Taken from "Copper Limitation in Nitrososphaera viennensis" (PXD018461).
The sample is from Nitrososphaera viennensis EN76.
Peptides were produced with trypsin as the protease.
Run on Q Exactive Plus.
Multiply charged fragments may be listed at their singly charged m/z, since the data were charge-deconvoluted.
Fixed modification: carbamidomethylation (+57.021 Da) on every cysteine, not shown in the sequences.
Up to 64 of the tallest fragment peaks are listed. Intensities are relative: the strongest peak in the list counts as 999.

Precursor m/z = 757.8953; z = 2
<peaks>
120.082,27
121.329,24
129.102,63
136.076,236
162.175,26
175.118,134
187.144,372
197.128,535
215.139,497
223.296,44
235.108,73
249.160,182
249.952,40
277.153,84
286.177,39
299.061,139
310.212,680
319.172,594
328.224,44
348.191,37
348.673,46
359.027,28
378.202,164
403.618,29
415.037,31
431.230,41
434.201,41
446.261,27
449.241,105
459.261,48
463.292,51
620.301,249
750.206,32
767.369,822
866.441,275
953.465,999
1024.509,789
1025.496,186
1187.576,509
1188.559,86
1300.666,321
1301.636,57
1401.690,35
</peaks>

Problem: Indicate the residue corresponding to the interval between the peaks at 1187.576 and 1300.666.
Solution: Difference 113.090, in line with leucine or isoleucine (L/I) (residue mass 113.084).

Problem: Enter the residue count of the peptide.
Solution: Residue count: 14.

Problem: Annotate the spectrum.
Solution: y1 +R = 175.118, y3 +GS = 319.172, y4 +D = 434.201, y6 +SV = 620.301, y7 +F = 767.369, y8 +V = 866.441, y9 +S = 953.465, y10 +A = 1024.509, y11 +Y = 1187.576, y12 +L = 1300.666, y13 +T = 1401.690, b2 +IT = 215.139, b3 +L = 328.224, b2-H2O = 197.128, b3-H2O = 310.212, a2 = 187.144, YA internal = 235.108, LY-CO internal = 249.160, LY internal = 277.153, LYA internal = 348.191, TLY internal = 378.202, TLYA internal = 449.241, immonium F = 120.082, immonium Y = 136.076

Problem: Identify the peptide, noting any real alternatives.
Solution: ITLYASVFSVDGSR
Reliability: 0.99

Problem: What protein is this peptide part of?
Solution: Probable porphobilinogen deaminase (hemC, A0A060HVH8), residues 260 to 273.

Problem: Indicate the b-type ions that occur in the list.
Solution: b2 and b3.

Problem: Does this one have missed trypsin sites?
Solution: Missed sites: 0.